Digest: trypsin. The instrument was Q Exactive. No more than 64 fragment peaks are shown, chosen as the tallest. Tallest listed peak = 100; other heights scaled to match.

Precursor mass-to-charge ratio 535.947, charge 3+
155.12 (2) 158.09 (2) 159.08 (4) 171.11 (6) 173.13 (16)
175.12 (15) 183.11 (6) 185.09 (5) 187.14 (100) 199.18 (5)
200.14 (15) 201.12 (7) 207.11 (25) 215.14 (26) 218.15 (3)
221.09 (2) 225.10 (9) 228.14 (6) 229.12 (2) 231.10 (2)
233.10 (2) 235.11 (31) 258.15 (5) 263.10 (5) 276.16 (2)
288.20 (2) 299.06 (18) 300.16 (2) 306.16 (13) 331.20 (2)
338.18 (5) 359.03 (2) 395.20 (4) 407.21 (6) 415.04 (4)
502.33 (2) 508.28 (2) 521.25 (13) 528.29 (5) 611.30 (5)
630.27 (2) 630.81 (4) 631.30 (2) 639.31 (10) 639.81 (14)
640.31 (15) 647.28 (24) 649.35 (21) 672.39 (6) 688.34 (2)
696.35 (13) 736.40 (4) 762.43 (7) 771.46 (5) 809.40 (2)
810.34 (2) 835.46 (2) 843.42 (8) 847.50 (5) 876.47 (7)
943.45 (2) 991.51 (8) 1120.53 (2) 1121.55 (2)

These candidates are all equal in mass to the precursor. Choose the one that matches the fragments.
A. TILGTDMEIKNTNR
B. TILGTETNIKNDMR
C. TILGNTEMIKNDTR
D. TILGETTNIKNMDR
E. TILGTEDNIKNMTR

Final answer: E, TILGTEDNIKNMTR.

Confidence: 99%
Marked peaks: 158.09 y1-NH3, 159.08 internal-GT, 171.11 internal-LG, 175.12 y1, 187.14 a2, 200.14 internal-NI-CO, 215.14 b2, 228.14 internal-NI, 231.10 internal-TE, 233.10 internal-MT, 276.16 y2, 407.21 y3, 521.25 y4, 611.30 y10++, 630.81 y11-H2O++, 631.30 y11-NH3++, 639.81 y11++, 640.31 y11++ 13C, 649.35 y5, 696.35 y12++, 762.43 y6, 876.47 y7, 991.51 y8, 1120.53 y9